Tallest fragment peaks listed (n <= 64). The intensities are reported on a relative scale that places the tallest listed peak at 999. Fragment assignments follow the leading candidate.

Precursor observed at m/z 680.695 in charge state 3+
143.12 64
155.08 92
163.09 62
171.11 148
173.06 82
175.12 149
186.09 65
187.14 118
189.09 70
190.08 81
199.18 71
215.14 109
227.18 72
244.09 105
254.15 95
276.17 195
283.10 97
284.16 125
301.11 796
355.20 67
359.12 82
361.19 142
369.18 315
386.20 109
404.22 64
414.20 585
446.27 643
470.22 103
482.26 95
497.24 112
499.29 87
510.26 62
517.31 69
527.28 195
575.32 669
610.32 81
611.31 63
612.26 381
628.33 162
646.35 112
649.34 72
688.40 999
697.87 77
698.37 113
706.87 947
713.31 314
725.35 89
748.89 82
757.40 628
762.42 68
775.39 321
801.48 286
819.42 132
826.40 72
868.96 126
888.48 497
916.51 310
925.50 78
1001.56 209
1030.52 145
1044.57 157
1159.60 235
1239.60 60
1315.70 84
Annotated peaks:
175.12	y1
276.17	y2
446.27	y4
575.32	y5
688.40	y6
801.48	y7
916.51	y8
1044.57	y9
1159.60	y10
1315.70	y12
706.87	y13^2
757.40	y14^2
173.06	b2
301.11	b3
414.20	b4
527.28	b5
628.33	b6
1239.60	b12
649.34	y12-H2O^2
697.87	y13-H2O^2
698.37	y13-NH3^2
748.89	y14-NH3^2
925.50	y17-H2O^2
283.10	b3-H2O
510.26	b5-NH3
610.32	b6-H2O
386.20	a4
499.29	a5
143.12	internal GI-CO
155.08	internal PG
171.11	internal GI
186.09	internal GQ
187.14	internal IT-CO
199.18	internal LI-CO
215.14	internal IT
227.18	internal LI
244.09	internal DQ
254.15	internal PGV
355.20	internal TPGV
359.12	internal DQD
369.18	internal PGVD
497.24	internal PGVDQ
612.26	internal PGVDQD
Peptide: DGQLITPGVDQDILEGITR, very strong
Modified residues: none
Molecular formula: C87H146N24O32
Explained intensity: 77%
Measured neutral mass: 2039.063 Da
Order taken from the database: D1-G2, G8-V9, G16-I17

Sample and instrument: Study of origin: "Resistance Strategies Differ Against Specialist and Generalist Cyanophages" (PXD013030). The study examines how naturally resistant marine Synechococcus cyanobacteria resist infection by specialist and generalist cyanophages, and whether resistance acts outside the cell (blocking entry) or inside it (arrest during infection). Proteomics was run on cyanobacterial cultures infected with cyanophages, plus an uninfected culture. Sample conditions: organism: Synechococcus; treatment: cyanophage infection. Digestion protease: trypsin. The instrument in this experiment was Q Exactive; ions were fragmented by HCD.